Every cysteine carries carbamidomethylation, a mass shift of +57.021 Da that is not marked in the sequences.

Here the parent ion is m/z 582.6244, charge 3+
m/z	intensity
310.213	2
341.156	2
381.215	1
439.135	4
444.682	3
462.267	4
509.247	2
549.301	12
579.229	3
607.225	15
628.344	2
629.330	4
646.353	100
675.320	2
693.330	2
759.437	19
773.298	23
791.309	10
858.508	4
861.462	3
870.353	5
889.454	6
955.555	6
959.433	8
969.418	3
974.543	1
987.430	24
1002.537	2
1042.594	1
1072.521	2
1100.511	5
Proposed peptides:
#1 DRS[Phospho]PAPSPVLPSSSLR (confidence 0.99)
Modified residues: phosphorylation on S3; Calculated mass: 1744.8509 Da; Matched intensity: 98%; Cleavages seen: 9 of 15; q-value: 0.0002; Protein match: Cullin-9 (CUL9, Q8IWT3); Position in protein: 1455-1470; Observed mass: 1744.851 Da
Peak identities: y6 = 646.353, b9 = 987.430, b7-H2O = 773.298, y7 = 759.437, b5 = 607.225, y5 = 549.301, b7 = 791.309, a9 = 959.433, y9 = 955.555, b9-H3PO4 = 889.454, b10 = 1100.511, b8-H2O = 870.353, y4 = 462.267, y6-NH3 = 629.330, y8 = 858.508, b3 = 439.135, a5 = 579.229, b8^2 = 444.682, b9-H2O = 969.418, a10 = 1072.521, b7-H3PO4 = 693.330, b3-H3PO4 = 341.156, y6-H2O = 628.344, b10-H3PO4 = 1002.537, b5-H3PO4 = 509.247, internal PVL = 310.213, internal PSPV = 381.215, y10 = 1042.594

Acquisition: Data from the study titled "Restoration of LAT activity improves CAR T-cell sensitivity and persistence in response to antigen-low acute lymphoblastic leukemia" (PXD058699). The analysed material came from Homo sapiens. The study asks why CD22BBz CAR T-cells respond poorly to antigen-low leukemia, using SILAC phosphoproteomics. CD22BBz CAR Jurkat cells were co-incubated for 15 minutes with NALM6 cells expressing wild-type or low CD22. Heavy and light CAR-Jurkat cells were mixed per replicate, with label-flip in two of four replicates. The proteins were cleaved with trypsin. What were the spectra measured on? Q Exactive HF-X. The peak lists were processed by MaxQuant, which moves fragments of known charge to their 1+ m/z.